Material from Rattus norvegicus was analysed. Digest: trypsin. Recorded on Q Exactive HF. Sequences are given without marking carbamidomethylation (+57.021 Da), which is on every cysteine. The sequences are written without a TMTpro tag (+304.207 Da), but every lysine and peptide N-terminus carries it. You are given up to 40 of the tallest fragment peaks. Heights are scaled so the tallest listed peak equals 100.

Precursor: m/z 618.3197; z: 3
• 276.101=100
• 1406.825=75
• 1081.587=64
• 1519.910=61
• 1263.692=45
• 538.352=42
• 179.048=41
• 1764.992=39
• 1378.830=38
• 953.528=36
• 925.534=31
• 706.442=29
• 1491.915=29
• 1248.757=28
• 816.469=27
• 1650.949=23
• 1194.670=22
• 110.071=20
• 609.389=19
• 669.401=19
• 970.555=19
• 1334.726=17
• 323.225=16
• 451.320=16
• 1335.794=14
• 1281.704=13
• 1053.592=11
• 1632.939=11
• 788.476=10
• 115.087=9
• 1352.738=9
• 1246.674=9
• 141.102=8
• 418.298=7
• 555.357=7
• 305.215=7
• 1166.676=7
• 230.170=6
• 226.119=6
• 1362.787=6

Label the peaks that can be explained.
179.048 y1 | 276.101 y2 | 418.298 b1 | 555.357 b2 | 669.401 b3 | 816.469 b4 | 953.528 b5 | 1081.587 b6 | 1194.670 b7 | 1281.704 b8 | 1352.738 b9 | 1263.692 b8-H2O | 1334.726 b9-H2O | 788.476 a4 | 925.534 a5 | 1053.592 a6 | 1166.676 a7 | 226.119 int. PQ | 110.071 Imm-H | 305.215 whole tag

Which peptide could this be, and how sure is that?
LHNFHQLSAPQPC [firm]

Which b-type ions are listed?
b1, b2, b3, b4, b5, b6, b7, b8 and b9.

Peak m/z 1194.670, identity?
It is b7 at m/z 1194.670: the first 7 residues (LHNFHQL), charge 1+.